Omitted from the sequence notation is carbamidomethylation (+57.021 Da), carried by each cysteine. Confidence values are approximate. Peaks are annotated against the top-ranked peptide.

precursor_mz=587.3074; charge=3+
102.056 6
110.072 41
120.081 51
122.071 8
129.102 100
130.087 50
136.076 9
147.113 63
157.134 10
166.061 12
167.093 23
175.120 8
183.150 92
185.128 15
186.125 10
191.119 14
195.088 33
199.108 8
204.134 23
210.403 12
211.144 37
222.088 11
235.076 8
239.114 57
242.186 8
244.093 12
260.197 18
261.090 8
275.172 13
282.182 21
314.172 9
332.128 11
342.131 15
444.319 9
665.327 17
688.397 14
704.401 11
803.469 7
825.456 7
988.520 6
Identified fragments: 129.102 = y1-H2O | 147.113 = y1 | 239.114 = b2 | 130.087 = y1-NH3 | 110.072 = H immonium | 260.197 = y2 | 332.128 = int MEA | 704.401 = y6 | 444.319 = y4 | 314.172 = int EAL | 242.186 = y2-H2O | 803.469 = y7 | 102.056 = E immonium
ID: THSM(ox)LKDQVMEALLK
Certainty: 0.90
Elemental formula: C75H130N20O24S2
Calculated monoisotopic mass: 1758.9008 Da
Precursor error: -0.3 ppm
Intensity explained: 44%
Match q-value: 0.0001
Protein's organism: Cupriavidus necator
Observed mass: 1758.900 Da
Residues the ladder does not order: T1-H2, S3-Q8, M10-E11, A12-L13

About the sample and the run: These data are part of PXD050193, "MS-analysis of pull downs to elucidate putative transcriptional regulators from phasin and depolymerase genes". Species of origin: Cupriavidus necator H16. Conditions of this sample: strain: Re2058/pCB113 (derived from H16); material: promoter pull-down eluate from crude protein extract; medium: mineral salts medium with canola oil and urea; treatment: promoter DNA pull-down. Enzymatic digestion was performed using trypsin. Data were collected on Q Exactive HF. Fragments with a clear isotope pattern were recalculated as singly charged ions.